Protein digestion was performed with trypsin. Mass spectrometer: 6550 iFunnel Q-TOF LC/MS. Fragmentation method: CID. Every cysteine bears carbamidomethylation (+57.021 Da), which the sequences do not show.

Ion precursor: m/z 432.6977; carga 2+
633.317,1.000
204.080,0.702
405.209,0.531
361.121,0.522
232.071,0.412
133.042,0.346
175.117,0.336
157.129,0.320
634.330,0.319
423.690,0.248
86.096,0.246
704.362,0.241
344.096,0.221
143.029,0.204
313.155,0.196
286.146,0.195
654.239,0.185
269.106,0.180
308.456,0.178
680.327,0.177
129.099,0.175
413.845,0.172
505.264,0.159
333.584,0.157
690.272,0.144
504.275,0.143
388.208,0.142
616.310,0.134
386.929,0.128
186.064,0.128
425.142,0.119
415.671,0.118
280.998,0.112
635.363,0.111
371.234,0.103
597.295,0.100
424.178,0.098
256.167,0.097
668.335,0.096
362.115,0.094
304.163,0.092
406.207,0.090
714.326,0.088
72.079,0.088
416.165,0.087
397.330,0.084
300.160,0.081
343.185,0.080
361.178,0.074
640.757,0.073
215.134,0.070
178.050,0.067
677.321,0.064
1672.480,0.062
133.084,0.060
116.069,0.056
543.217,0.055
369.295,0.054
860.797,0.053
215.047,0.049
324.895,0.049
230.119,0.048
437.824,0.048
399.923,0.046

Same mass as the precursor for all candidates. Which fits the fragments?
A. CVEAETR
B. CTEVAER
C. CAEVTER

CAEVTER, labeled C.

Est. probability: 0.99
Annotated peaks: 175.117 -> y1; 304.163 -> y2; 405.209 -> y3; 504.275 -> y4; 633.317 -> y5; 704.362 -> y6; 232.071 -> b2; 361.121 -> b3; 690.272 -> b6; 286.146 -> y2-H2O; 543.217 -> b5-H2O; 133.042 -> a1; 204.080 -> a2; 423.690 -> precursor-H2O++; 424.178 -> precursor-NH3++; 72.079 -> immonium V